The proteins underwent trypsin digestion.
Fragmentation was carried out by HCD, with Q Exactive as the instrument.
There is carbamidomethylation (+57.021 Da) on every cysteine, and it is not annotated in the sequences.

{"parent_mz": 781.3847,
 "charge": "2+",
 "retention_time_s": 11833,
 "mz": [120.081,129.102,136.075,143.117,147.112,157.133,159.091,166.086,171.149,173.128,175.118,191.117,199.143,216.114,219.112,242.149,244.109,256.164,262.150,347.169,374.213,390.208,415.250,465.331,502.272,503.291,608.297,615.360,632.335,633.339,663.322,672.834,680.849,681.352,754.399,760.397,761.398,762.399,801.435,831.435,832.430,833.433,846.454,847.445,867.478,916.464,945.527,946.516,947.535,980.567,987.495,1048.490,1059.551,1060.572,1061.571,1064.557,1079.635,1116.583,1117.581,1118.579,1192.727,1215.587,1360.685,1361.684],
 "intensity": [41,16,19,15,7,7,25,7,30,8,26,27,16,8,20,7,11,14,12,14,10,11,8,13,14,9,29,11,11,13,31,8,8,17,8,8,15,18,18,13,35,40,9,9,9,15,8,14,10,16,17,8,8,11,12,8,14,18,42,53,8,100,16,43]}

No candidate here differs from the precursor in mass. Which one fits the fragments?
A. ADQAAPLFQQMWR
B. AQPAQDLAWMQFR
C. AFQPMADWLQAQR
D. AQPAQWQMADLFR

Answer: C

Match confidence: 0.99
Peaks accounted for: 120.081: immonium F | 159.091: immonium W | 175.118: y1 | 191.117: a2 | 219.112: b2 | 347.169: b3 | 374.213: y3 | 502.272: y4 | 608.297: y10 2+ | 615.360: y5 | 663.322: y11-H2O 2+ | 801.435: y6 | 916.464: y7 | 987.495: y8 | 1215.587: y10